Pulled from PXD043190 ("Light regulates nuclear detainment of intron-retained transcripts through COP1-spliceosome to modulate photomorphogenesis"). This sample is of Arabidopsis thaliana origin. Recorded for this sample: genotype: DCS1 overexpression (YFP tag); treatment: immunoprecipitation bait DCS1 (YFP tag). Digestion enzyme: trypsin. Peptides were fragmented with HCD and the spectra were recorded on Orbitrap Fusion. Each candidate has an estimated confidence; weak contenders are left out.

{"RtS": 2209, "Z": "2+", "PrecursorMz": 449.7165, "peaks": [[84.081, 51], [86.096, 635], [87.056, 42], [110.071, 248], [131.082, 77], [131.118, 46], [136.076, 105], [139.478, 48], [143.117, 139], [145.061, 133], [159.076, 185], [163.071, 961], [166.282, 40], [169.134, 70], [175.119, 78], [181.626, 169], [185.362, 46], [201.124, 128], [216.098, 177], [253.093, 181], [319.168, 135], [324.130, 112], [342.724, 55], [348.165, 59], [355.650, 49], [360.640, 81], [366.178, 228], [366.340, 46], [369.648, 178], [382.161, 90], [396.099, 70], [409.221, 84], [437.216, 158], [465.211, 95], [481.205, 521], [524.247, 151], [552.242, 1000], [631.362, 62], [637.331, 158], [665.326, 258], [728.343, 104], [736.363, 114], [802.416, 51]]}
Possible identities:
  DLHDAIASG (confidence 0.98)
PTMs: none
Elemental formula: C37H59N11O15
Calculated mass: 897.4192 Da
Precursor mass error: -0.8 ppm
Explained intensity: 74%
Measured neutral mass: 897.418 Da
Termini: one end was not made by the enzyme
Order not fixed by the main ion series: D1-H3, S8-G9
Identified fragments:
86.096: imm(L/I)
110.071: imm(H)
131.082: int(AS-CO)
145.061: y2-H2O
159.076: int(AS)
163.071: y2
201.124: a2
216.098: y3-H2O
253.093: int(HD)
324.130: int(HDA)
348.165: b3-H2O
366.178: b3
437.216: int(LHDA)
481.205: b4
524.247: a5
552.242: b5
637.331: a6
665.326: b6
736.363: b7